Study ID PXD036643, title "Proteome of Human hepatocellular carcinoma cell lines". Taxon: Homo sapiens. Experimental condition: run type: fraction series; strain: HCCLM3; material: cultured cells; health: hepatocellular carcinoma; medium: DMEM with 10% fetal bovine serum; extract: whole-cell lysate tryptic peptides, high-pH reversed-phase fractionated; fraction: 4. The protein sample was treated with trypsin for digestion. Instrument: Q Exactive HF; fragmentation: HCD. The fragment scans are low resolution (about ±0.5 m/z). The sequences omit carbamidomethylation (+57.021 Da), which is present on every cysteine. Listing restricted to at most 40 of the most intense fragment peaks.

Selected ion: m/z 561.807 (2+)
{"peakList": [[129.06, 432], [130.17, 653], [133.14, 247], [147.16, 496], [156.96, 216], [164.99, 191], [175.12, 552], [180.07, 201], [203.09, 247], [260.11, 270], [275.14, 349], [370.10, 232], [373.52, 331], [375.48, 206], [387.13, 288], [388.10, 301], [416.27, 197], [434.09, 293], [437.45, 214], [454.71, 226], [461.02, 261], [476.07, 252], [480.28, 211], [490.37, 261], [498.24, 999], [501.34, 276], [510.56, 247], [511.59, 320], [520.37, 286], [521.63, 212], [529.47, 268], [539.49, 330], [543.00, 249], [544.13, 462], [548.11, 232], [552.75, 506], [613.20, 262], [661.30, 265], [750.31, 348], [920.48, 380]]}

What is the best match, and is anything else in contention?
TTCIHHIIK
Confidence: 0.99

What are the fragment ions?
- 175.12: a2
- 552.75: precursor-H2O++
- 147.16: y1
- 129.06: y1-H2O
- 920.48: y7
- 750.31: b6
- 373.52: y3
- 511.59: y8++
- 260.11: y2
- 613.20: b5
- 461.02: y7++
- 476.07: b4
- 203.09: b2

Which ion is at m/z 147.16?
That's y1 at m/z 147.16, in other words the last residue (K), charge 1+.

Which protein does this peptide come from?
Importin-7 (IPO7, O95373), residues 111 to 119.

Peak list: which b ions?
b2, b4, b5 and b6.

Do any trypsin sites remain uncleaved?
Zero.